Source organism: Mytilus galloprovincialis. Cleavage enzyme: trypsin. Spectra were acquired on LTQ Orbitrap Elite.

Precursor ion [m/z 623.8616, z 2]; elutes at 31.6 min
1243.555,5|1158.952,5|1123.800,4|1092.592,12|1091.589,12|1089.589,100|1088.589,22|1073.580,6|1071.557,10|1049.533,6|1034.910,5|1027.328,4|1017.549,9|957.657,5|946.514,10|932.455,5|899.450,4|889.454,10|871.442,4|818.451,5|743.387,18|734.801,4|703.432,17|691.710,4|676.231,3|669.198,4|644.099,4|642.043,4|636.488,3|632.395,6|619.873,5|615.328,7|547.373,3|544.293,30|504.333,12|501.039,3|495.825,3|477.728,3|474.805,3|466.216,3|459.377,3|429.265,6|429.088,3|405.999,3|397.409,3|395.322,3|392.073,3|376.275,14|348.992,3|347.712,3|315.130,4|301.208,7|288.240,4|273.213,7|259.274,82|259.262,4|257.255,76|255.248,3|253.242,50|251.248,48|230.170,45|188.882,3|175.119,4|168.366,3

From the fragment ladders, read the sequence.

Precursor m/z = 623.8616, charge = 2+, neutral mass = 1245.709 Da.

y series, C-terminal residue first, counted from water plus a proton (19.018):
y1 376.275: +357.257 = K(+229.16)
y2 504.333: +128.058 = Q
y3 632.395: +128.062 = Q
y4 703.432: +71.037 = A
y5 818.451: +115.019 = D
y6 946.514: +128.063 = Q
Subtract the last y ion from the whole peptide (MH+): 300.20 = A with the terminal +229.16

With a proton (1.007) as the starting point, the b ladder from the N-terminus reads:
b1 301.208: +300.201 = A with the terminal +229.16
b2 429.265: +128.057 = Q
b3 544.293: +115.028 = D
b4 615.328: +71.035 = A
b5 743.387: +128.059 = Q
b6 871.442: +128.055 = Q
The gap from the last b ion to the whole peptide (MH+, less water) is 357.26, which corresponds to K(+229.16)

Matched to [+229.1629]-AQDAQQK[+229.1629], 1245.708 Da calc.

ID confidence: confident, 99%
Marked peaks: 376.28 [y(1) +K[+229.1629]]; 504.33 [y(2) +Q]; 632.40 [y(3) +Q]; 703.43 [y(4) +A]; 818.45 [y(5) +D]; 946.51 [y(6) +Q]; 301.21 [b(1) +[+229.1629]-A]; 429.27 [b(2) +Q]; 544.29 [b(3) +D]; 615.33 [b(4) +A]; 743.39 [b(5) +Q]; 871.44 [b(6) +Q]; 273.21 [a(1)]; 230.17 [cleaved tag]